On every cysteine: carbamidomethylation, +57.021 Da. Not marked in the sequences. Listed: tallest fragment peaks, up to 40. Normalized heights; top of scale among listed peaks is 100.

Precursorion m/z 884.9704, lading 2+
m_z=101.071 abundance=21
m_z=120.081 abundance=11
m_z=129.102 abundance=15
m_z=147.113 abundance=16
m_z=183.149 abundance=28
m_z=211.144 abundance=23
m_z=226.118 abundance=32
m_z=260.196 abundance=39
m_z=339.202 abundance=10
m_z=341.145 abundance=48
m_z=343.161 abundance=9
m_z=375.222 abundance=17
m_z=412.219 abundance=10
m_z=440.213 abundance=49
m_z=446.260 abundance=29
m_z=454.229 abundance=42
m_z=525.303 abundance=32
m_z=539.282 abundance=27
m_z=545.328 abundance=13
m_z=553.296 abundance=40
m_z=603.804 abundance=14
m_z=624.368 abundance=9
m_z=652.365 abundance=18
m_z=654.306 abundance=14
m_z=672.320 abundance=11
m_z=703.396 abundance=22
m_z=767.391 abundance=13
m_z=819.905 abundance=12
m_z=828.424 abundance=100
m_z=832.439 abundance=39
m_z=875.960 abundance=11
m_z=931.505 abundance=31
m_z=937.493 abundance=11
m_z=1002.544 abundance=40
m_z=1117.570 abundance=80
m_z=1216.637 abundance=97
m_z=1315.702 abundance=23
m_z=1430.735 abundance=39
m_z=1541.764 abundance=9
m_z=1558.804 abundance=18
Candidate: LPQDVVDAVESAVADLK
Probability: 99%
Modifications: none; Molecular formula: C77H129N19O28; Precursor mass error: +0.5 ppm; Share of listed intensity explained: 96%; Cleavages seen: 15 of 16; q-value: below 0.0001
Explained peaks: 828.424 -> y16++; 1216.637 -> y12+; 1117.570 -> y11+; 440.213 -> int. PQDV; 341.145 -> int. PQD; 454.229 -> b4+; 553.296 -> b5+; 1002.544 -> y10+; 1430.735 -> y14+; 832.439 -> y8+; 260.196 -> y2+; 525.303 -> a5+; 226.118 -> int. PQ; 931.505 -> y9+; 446.260 -> y4+; 183.149 -> a2+; 539.282 -> int. PQDVV; 1315.702 -> y13+; 211.144 -> b2+; 703.396 -> y7+; 101.071 -> imm. Q; 1558.804 -> y15+; 652.365 -> b6+; 375.222 -> y3+; 147.113 -> y1+; 129.102 -> y1-H2O+; 654.306 -> int. PQDVVD; 767.391 -> b7+; 545.328 -> y5+; 819.905 -> y16-NH3++; 937.493 -> b9+; 875.960 -> parent-H2O++; 339.202 -> b3+; 1541.764 -> y15-NH3+; 343.161 -> int. QDV; 624.368 -> a6+

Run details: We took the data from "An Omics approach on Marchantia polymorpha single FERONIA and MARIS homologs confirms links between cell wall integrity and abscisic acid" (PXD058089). The material is from Marchantia polymorpha. Sample conditions: run type: fraction series; material: thallus with rhizoids; pooled conditions: Tak-1, Tak-2, Mpfer-1, Mpmri-1; extract: strong cation exchange fractionation; fraction: SCX fraction 8. The peptides result from digestion with trypsin. Which instrument and fragmentation? Q Exactive Plus and HCD.